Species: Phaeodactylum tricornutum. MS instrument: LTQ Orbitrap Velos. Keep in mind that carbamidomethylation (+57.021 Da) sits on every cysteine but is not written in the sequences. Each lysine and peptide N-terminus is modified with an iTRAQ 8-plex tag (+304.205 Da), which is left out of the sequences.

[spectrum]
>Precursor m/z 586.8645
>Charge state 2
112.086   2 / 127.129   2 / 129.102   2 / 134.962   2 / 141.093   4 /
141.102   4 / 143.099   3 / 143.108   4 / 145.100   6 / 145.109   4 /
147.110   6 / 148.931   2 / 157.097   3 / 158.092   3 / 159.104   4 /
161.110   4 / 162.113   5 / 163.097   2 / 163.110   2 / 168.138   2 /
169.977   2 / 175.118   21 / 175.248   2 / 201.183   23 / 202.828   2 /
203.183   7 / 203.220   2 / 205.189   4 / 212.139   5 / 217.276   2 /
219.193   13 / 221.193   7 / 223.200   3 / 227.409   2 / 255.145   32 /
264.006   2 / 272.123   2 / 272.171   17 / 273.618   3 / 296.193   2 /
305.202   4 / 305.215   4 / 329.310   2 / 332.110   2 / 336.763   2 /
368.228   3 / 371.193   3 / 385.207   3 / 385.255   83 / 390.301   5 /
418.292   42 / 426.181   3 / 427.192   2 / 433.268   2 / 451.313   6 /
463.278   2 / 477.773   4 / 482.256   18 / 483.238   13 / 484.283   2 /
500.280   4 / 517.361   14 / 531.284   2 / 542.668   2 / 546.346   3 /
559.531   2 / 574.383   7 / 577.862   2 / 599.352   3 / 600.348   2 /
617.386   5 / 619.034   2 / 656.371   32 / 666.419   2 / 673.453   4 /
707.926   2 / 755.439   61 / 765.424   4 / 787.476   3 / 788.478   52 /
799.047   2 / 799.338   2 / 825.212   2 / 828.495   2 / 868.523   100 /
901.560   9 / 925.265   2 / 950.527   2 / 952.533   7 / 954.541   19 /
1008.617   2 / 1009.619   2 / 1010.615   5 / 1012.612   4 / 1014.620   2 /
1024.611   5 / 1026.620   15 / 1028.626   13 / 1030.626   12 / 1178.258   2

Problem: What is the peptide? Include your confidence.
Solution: LVGVDLPR
Probability: 99%

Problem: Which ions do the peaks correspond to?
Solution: 112.086 R-NH3 immonium | 129.102 VG-CO internal | 157.097 VG internal | 158.092 y1-NH3 | 175.118 y1 | 255.145 y2-NH3 | 272.123 GVD internal | 272.171 y2 | 305.215 cleaved tag | 368.228 y3-NH3 | 371.193 VGVD internal | 385.207 GVDL internal | 385.255 y3 | 390.301 a1 | 418.292 b1 | 500.280 y4 | 517.361 b2 | 574.383 b3 | 577.862 precursor-H2O++ | 599.352 y5 | 600.348 y5 isotope | 656.371 y6 | 673.453 b4 | 755.439 y7 | 788.478 b5 | 901.560 b6

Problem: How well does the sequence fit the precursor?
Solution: theoretical_mz=586.8689; error=-7.4 ppm.

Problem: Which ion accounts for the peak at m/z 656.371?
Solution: That's y6 at m/z 656.371, in other words the last 6 residues (GVDLPR), charge 1+.